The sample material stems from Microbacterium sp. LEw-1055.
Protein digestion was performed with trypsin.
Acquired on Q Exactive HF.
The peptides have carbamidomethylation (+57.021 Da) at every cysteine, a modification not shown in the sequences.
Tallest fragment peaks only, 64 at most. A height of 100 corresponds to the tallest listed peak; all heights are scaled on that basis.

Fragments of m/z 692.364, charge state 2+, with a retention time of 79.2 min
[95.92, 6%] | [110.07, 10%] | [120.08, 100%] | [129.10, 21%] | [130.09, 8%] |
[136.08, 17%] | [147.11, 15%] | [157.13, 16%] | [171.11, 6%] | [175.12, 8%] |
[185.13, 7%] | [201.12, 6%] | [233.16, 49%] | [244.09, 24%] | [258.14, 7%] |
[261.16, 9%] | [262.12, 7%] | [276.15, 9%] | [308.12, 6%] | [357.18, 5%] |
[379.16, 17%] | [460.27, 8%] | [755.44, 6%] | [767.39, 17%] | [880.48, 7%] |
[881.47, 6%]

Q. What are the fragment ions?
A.
mz,ion
120.08,immonium F
233.16,a2
244.09,internal-NE
129.10,y1-18
379.16,internal-SGYA
136.08,immonium Y
767.39,y7
157.13,internal-AI-28
147.11,y1
276.15,y2
261.16,b2
130.09,y1-17
460.27,y4
880.48,y8
262.12,internal-FN
185.13,internal-AI
258.14,y2-18
308.12,internal-SGY
201.12,internal-LS

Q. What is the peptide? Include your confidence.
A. LFNELSGYAIEK (99%)

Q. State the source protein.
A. Polyphosphate kinase (ppk, A0A147F6V8, Microbacterium testaceum), residues 516 to 527; the same sequence is also encoded elsewhere (other genes: 2).

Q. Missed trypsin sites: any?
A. Zero.

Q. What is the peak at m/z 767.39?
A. That peak, m/z 767.39, is y7: the last 7 residues (SGYAIEK), charge 1+.

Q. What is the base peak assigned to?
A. m/z 120.08: immonium F, the immonium ion of phenylalanine.